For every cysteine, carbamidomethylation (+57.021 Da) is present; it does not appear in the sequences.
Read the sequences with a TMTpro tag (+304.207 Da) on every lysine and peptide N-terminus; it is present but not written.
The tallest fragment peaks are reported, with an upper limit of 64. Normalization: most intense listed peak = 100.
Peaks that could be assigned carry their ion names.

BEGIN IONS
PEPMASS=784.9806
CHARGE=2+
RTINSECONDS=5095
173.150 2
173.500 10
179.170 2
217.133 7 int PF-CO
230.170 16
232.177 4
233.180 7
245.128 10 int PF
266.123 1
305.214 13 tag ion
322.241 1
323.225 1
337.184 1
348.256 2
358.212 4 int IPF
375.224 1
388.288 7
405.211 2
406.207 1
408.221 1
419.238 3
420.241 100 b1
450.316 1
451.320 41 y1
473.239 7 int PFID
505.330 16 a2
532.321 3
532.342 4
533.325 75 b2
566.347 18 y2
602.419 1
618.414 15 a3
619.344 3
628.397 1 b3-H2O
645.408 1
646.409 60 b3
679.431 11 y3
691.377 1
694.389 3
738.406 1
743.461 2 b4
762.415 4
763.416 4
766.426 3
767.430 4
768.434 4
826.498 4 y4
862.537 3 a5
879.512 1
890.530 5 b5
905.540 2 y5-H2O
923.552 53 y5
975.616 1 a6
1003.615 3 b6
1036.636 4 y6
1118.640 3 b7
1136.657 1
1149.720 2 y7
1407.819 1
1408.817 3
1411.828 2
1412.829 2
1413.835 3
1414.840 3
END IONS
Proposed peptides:
1) DIIPFIDK 99%
Mods: only the fixed ones | Mass error: -0.3 ppm | Matched intensity: 80% | Bonds covered: 7 of 7 | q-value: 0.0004 | Protein: ASH2 like histone lysine methyltransferase complex subunit (Ash2l, A0A0G2JT90) | Residues: 191-198 | Order taken from the database: none

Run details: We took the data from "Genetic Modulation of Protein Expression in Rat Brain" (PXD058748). Sample from Rattus norvegicus. Digestion was done with trypsin. How were the spectra acquired? On Orbitrap Fusion, using HCD.